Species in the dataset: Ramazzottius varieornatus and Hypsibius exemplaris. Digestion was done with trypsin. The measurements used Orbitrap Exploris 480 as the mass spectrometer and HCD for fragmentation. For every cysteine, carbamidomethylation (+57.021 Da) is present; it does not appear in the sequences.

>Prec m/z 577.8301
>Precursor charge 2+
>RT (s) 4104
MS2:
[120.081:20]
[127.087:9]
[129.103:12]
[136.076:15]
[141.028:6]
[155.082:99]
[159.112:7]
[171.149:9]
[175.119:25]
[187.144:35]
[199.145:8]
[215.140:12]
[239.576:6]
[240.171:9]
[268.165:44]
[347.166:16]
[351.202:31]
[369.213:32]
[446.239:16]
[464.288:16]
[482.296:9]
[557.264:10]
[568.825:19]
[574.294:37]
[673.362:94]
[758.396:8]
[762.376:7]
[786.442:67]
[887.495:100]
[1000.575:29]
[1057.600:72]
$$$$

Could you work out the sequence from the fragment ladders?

Since the precursor at m/z 577.8301 has charge 2+, its neutral mass is 1153.646 Da.

y series from the C-terminal end, starting value H2O + H+ (19.018):
y1 175.119: +156.101 = R
y3 347.166: +172.047 = a gap, perhaps D + G
y4 446.239: +99.073 = V
y5 574.294: +128.055 = Q
y6 673.362: +99.068 = V
y7 786.442: +113.080 = L/I
y8 887.495: +101.053 = T
y9 1000.575: +113.080 = L/I
y10 1057.600: +57.025 = G
From: last y ion; to: whole peptide (MH+); difference: 97.05 = P

b series, read from the N-terminus, beginning at a proton (1.007):
b2 155.082: +154.075 = a gap, perhaps G + P
b3 268.165: +113.083 = L/I
b4 369.213: +101.048 = T
b5 482.296: +113.083 = L/I

From these steps alone: PGLTLVQV[172.047]R. Mass does not tell L from I, so L stands for either.

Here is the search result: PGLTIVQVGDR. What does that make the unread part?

172.047 Da is GD, whose residues add up to 172.048.
Its calculated mass is 1153.646 Da, and the precursor gives 1153.646.

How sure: confident
Peak identities: 175.119 is y1; 347.166 is y3; 446.239 is y4; 574.294 is y5; 673.362 is y6; 786.442 is y7; 887.495 is y8; 1000.575 is y9; 1057.600 is y10; 155.082 is b2; 268.165 is b3; 369.213 is b4; 482.296 is b5; 557.264 is y5-NH3; 351.202 is b4-H2O; 464.288 is b5-H2O; 127.087 is a2; 240.171 is a3; 568.825 is p-H2O^2; 187.144 is internal LT-CO; 215.140 is internal LT